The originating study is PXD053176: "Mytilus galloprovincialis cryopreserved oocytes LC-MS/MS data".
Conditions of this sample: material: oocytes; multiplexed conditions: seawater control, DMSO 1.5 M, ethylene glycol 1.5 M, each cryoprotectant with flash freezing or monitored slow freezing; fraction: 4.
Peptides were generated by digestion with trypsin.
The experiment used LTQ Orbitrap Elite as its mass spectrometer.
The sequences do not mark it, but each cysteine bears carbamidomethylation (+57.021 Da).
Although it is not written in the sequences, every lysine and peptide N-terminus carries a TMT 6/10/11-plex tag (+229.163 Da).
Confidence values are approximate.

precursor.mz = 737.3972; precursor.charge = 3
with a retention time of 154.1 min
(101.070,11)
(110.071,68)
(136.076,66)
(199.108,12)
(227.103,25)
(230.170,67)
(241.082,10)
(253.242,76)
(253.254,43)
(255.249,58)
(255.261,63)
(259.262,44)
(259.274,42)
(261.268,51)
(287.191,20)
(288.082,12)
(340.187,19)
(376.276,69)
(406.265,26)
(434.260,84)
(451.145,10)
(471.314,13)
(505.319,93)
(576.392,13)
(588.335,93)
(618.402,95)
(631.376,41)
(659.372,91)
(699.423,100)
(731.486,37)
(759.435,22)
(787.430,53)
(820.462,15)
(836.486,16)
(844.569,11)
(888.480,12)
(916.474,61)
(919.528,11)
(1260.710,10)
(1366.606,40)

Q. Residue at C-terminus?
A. K, lysine.

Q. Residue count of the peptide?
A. 16 amino acid residues.

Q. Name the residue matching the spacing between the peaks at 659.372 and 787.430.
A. Between the peaks lies a gap of 128.058, matching glutamine (Q), for which the residue mass is 128.059.

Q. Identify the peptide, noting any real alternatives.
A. GFPGAQEYDGDLLLEK, very high, 99%

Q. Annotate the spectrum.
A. 618.402 -> y3; 588.335 -> b4; 505.319 -> y2; 659.372 -> b5; 434.260 -> b2; 376.276 -> y1; 230.170 -> cleaved tag; 136.076 -> Imm-Y; 916.474 -> b7; 787.430 -> b6; 631.376 -> a5; 1366.606 -> b11; 731.486 -> y4; 406.265 -> a2; 759.435 -> a6; 287.191 -> b1; 288.082 -> int DGD; 888.480 -> a7; 101.070 -> Imm-Q; 844.569 -> y5; 451.145 -> int YDGD
Probable second peptide in the scan: AIGIDHIPELVDESIK, charge 3, m/z 736.43; its peaks: 471.314 -> b3; 576.392 -> y3; 699.423 -> b5; 820.462 -> y5; 836.486 -> b6; 919.528 -> y6